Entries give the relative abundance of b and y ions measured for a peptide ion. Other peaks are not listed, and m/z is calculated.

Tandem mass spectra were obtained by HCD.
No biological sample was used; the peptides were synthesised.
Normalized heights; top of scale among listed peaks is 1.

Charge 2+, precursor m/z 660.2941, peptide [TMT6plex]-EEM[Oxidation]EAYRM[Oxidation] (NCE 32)
[166.053,0.375] (y1)
[322.154,0.075] (y2)
[359.213,0.587] (b1)
[485.218,0.050] (y3)
[488.255,0.800] (b2)
[556.255,0.513] (y4)
[577.771,1.000] (b7²⁺)
[635.291,0.175] (b3)
[685.297,0.137] (y5)
[764.333,0.625] (b4)
[832.333,0.088] (y6)
[835.370,0.675] (b5)
[961.375,0.075] (y7)
[998.434,0.325] (b6)

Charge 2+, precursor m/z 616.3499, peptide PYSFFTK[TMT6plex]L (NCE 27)
[132.102,0.030] (y1)
[261.123,0.510] (b2)
[348.155,0.360] (b3)
[489.360,0.230] (y2)
[495.224,0.150] (b4)
[550.803,0.460] (b7²⁺)
[590.407,0.600] (y3)
[642.292,0.110] (b5)
[737.476,0.620] (y4)
[743.340,0.060] (b6)
[884.544,0.290] (y5)
[971.576,1.000] (y6)
[1134.640,0.150] (y7)

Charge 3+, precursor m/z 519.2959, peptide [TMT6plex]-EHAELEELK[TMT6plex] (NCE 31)
[245.184,0.030] (y2²⁺)
[248.639,0.150] (b2²⁺)
[284.158,0.220] (b3²⁺)
[348.679,1.000] (b4²⁺)
[359.213,0.040] (b1)
[376.276,0.530] (y1)
[405.221,0.420] (b5²⁺)
[469.743,0.370] (b6²⁺)
[489.360,0.430] (y2)
[496.272,0.240] (b2)
[534.264,0.270] (b7²⁺)
[567.309,0.130] (b3)
[590.806,0.020] (b8²⁺)
[618.402,0.440] (y3)
[696.351,0.360] (b4)
[747.445,0.330] (y4)
[809.435,0.090] (b5)
[860.529,0.120] (y5)
[938.478,0.050] (b6)
[989.572,0.020] (y6)
[1067.521,0.030] (b7)

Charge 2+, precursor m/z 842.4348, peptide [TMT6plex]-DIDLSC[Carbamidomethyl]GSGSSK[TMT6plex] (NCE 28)
[345.197,0.440] (b1)
[376.276,0.200] (y1)
[458.281,0.240] (b2)
[463.308,0.080] (y2)
[550.340,0.090] (y3)
[573.308,1.000] (b3)
[607.361,0.160] (y4)
[686.392,0.300] (b4)
[694.393,0.080] (y5)
[751.415,0.210] (y6)
[773.424,0.240] (b5)
[911.445,0.250] (y7)
[933.455,0.090] (b6)
[990.476,0.080] (b7)
[998.477,0.360] (y8)
[1077.508,0.070] (b8)
[1111.562,0.630] (y9)
[1221.562,0.050] (b10)
[1226.588,0.250] (y10)
[1339.672,0.170] (y11)

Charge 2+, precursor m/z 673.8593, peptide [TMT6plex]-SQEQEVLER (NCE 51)
[175.119,1.000] (y1)
[304.162,0.090] (y2)
[317.202,0.350] (b1)
[445.261,0.430] (b2)
[516.314,0.110] (y4)
[574.303,0.560] (b3)
[645.357,0.030] (y5)
[702.362,0.400] (b4)
[773.415,0.030] (y6)
[831.405,0.260] (b5)
[902.458,0.030] (y7)
[930.473,0.020] (b6)

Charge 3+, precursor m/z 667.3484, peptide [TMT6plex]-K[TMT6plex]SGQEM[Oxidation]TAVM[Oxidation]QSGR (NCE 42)
[175.119,0.270] (y1)
[232.140,0.120] (y2)
[294.218,0.140] (b1²⁺)
[319.172,0.140] (y3)
[337.734,0.120] (b2²⁺)
[366.244,0.190] (b3²⁺)
[430.274,0.450] (b4²⁺)
[447.231,0.210] (y4)
[494.795,1.000] (b5²⁺)
[568.313,0.170] (b6²⁺)
[587.428,0.060] (b1)
[618.837,0.230] (b7²⁺)
[654.355,0.250] (b8²⁺)
[693.335,0.030] (y6)
[703.889,0.080] (b9²⁺)
[764.372,0.190] (y7)
[841.436,0.030] (b11²⁺)
[865.420,0.050] (y8)
[988.583,0.060] (b5)

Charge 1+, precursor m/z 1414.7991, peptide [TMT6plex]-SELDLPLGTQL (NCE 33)
[317.202,0.040] (b1)
[446.245,0.120] (b2)
[559.329,0.080] (b3)
[628.366,0.220] (y6)
[674.356,1.000] (b4)
[741.451,0.040] (y7)
[787.440,0.500] (b5)
[884.493,0.120] (b6)
[969.562,0.040] (y9)
[997.577,0.110] (b7)
[1054.598,0.060] (b8)
[1155.646,0.040] (b9)
[1283.704,0.040] (b10)

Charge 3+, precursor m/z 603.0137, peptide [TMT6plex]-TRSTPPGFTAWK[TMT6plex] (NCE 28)
[244.163,0.060] (b2²⁺)
[281.681,0.150] (y2²⁺)
[287.679,0.090] (b3²⁺)
[317.200,0.040] (y3²⁺)
[338.203,0.170] (b4²⁺)
[367.724,0.050] (y4²⁺)
[376.276,0.600] (y1)
[386.729,0.050] (b5²⁺)
[435.256,0.130] (b6²⁺)
[463.766,0.180] (b7²⁺)
[518.295,0.040] (y7²⁺)
[537.301,0.480] (b8²⁺)
[562.355,1.000] (y2)
[566.821,0.380] (y8²⁺)
[587.825,0.940] (b9²⁺)
[623.343,0.960] (b10²⁺)
[633.392,0.670] (y3)
[716.383,0.130] (b11²⁺)
[734.440,0.340] (y4)
[881.508,0.040] (y5)
[926.526,0.050] (b7)
[938.530,0.060] (y6)
[1035.583,0.050] (y7)
[1073.594,0.100] (b8)
[1132.635,0.040] (y8)
[1245.679,0.050] (b10)

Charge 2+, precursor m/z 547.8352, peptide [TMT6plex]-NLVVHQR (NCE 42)
[175.119,0.780] (y1)
[303.178,0.120] (y2)
[344.213,0.450] (b1)
[396.750,0.140] (b5²⁺)
[440.236,0.160] (y3)
[457.297,0.660] (b2)
[460.779,0.090] (b6²⁺)
[556.366,1.000] (b3)
[638.373,0.190] (y5)
[655.434,0.900] (b4)
[751.457,0.170] (y6)
[792.493,0.110] (b5)

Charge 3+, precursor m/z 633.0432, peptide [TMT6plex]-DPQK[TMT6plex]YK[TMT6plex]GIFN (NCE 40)
[133.061,0.040] (y1)
[280.129,0.030] (y2)
[345.197,1.000] (b1)
[464.287,0.060] (b4²⁺)
[545.818,0.040] (b5²⁺)
[570.308,0.050] (b3)
[664.411,0.020] (y7²⁺)
[724.447,0.010] (b6²⁺)
[728.440,0.020] (y8²⁺)
[752.958,0.030] (b7²⁺)
[776.966,0.240] (y9²⁺)
[807.493,0.030] (y5)
[809.500,0.010] (b8²⁺)
[970.556,0.020] (y6)
[1090.630,0.010] (b5)

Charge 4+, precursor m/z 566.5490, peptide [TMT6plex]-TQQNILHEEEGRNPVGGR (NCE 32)
[175.119,0.040] (y1)
[243.145,0.020] (y5²⁺)
[289.162,0.030] (y3)
[331.218,0.030] (b1)
[388.230,0.010] (y4)
[406.728,0.150] (y8²⁺)
[446.217,0.320] (y12³⁺)
[459.276,0.100] (b2)
[471.249,0.070] (y9²⁺)
[483.911,0.100] (y13³⁺)
[485.283,0.070] (y5)
[521.606,0.030] (y14³⁺)
[532.806,0.060] (b7²⁺)
[535.771,0.160] (y10²⁺)
[555.623,0.040] (b12³⁺)
[587.335,0.140] (b3)
[593.638,0.040] (b13³⁺)
[597.327,0.050] (b8²⁺)
[599.326,0.040] (y6)
[600.292,0.430] (y11²⁺)
[659.011,0.010] (b15³⁺)
[661.849,0.040] (b9²⁺)
[668.821,1.000] (y12²⁺)
[697.026,0.020] (b17³⁺)
[701.378,0.400] (b4)
[725.363,0.600] (y13²⁺)
[726.370,0.200] (b10²⁺)
[781.905,0.090] (y14²⁺)
[814.462,0.220] (b5)
[838.927,0.060] (y15²⁺)
[927.546,0.140] (b6)

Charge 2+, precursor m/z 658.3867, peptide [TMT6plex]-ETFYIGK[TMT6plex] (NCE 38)
[359.213,0.690] (b1)
[376.276,0.220] (y1)
[433.297,1.000] (y2)
[460.260,0.410] (b2)
[479.284,0.080] (y6²⁺)
[546.381,0.450] (y3)
[607.329,0.610] (b3)
[709.445,0.440] (y4)
[770.392,0.800] (b4)
[856.513,0.290] (y5)
[883.476,0.390] (b5)
[940.498,0.120] (b6)
[957.561,0.360] (y6)

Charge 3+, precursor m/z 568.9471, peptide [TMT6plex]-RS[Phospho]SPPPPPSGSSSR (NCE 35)
[175.119,0.090] (y1)
[193.639,0.030] (b1²⁺)
[277.138,0.150] (b2²⁺)
[320.654,0.110] (b3²⁺)
[339.164,0.060] (y7²⁺)
[369.181,0.160] (b4²⁺)
[386.271,0.080] (b1)
[387.691,0.350] (y8²⁺)
[417.707,0.800] (b5²⁺)
[436.215,0.330] (y4)
[466.234,0.330] (b6²⁺)
[484.743,0.350] (y10²⁺)
[493.237,0.050] (y5)
[514.760,0.110] (b7²⁺)
[533.270,0.310] (y11²⁺)
[563.286,0.030] (b8²⁺)
[580.269,0.110] (y6)
[606.802,0.010] (b9²⁺)
[640.302,0.030] (b3)
[677.321,0.840] (y7)
[774.374,1.000] (y8)
[871.427,0.600] (y9)
[968.480,0.170] (y10)
[1065.532,0.090] (y11)
[1152.564,0.030] (y12)

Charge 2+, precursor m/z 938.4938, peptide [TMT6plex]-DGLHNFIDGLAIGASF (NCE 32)
[166.086,0.030] (y1)
[253.118,0.090] (y2)
[324.155,0.010] (y3)
[345.197,0.020] (b1)
[381.177,0.020] (y4)
[494.261,0.060] (y5)
[515.303,0.040] (b3)
[565.298,0.030] (y6)
[571.296,0.250] (b8²⁺)
[599.806,1.000] (b9²⁺)
[652.362,0.100] (b4)
[656.348,0.730] (b10²⁺)
[678.382,0.020] (y7)
[691.867,0.990] (b11²⁺)
[748.409,0.080] (b12²⁺)
[766.405,0.060] (b5)
[776.920,0.140] (b13²⁺)
[812.438,0.030] (b14²⁺)
[855.954,0.010] (b15²⁺)
[913.473,0.060] (b6)
[1026.557,0.050] (b7)
[1141.584,0.070] (b8)
[1198.605,0.030] (b9)
[1311.689,0.060] (b10)
[1382.727,0.060] (b11)
[1495.811,0.010] (b12)